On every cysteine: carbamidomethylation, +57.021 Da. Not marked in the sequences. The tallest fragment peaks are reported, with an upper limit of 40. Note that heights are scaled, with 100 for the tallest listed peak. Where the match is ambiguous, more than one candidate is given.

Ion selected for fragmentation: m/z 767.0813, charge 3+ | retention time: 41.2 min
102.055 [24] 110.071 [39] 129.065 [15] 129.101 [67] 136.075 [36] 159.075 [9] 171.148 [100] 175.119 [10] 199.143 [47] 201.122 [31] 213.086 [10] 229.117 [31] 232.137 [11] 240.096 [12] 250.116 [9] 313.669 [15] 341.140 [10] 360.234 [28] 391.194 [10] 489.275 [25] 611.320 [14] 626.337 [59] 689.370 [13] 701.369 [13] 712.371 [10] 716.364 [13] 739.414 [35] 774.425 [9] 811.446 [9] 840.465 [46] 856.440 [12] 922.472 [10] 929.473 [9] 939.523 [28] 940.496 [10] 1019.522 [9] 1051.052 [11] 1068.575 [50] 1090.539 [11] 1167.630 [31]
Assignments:
  171.148 a2
  129.101 y1-H2O
  626.337 y5
  1068.575 y9
  199.143 b2
  840.465 y7
  110.071 imm(H)
  136.075 imm(Y)
  739.414 y6
  1167.630 y10
  229.117 int(VE)
  201.122 int(VT)
  939.523 y8
  360.234 y3
  489.275 y4
  102.055 imm(E)
  313.669 y5^2
  856.440 b8
  1051.052 y18^2
  391.194 int(NYL)
  1019.522 b9
  159.075 int(TG)
Plausible peptides:
- VVEQTGKNYLVEVTLHEGRK (confidence 99%)
Calculated mass: 2298.2332 Da; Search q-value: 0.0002; Source protein: Pseudouridine synthase (SCO1768, Q9S232); Species: Streptomyces coelicolor; Order taken from the database: E3-N8, G18-K20

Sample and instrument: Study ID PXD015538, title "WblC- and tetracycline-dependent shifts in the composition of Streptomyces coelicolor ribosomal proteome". The analysed material came from Streptomyces coelicolor A3(2). Recorded for this sample: strain: A3(2); material: 70S ribosome fraction; genotype: wild type; treatment: untreated. The digestion used trypsin. Instrument: Q Exactive, HCD.